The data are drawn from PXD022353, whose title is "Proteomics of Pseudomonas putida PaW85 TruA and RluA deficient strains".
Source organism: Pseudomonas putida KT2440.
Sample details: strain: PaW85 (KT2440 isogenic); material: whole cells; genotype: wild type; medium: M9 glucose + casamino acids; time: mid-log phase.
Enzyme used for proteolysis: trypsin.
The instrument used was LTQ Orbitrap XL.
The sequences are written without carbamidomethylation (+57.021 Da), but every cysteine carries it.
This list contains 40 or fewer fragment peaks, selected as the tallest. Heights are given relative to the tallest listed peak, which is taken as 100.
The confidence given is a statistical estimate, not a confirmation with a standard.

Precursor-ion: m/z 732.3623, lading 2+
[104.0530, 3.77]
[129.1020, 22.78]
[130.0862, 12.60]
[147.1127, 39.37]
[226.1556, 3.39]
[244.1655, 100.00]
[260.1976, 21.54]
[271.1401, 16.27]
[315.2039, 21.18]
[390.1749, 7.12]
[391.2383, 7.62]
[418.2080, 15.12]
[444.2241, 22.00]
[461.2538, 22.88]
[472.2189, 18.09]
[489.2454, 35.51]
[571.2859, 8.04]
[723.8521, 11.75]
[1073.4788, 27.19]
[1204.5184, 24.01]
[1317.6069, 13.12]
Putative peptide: RDEAVTGQSEMLK
P(correct): 90%
Monoisotopic mass: 1462.7086 Da
Precursor error: +1.0 ppm
Bonds covered: 5 of 12
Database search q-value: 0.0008
Protein: Small ribosomal subunit protein bS6 (rpsF, Q88DE8)
Position in protein: 92-104
Observed mass: 1462.710 Da
Peak annotations:
- 104.05: imm. M
- 129.10: y1-H2O
- 130.09: y1-NH3
- 147.11: y1
- 260.20: y2
- 391.24: y3
- 444.22: a4
- 472.22: b4
- 571.29: b5
- 723.85: precursor-NH3^2+
- 1073.48: b10
- 1204.52: b11
- 1317.61: b12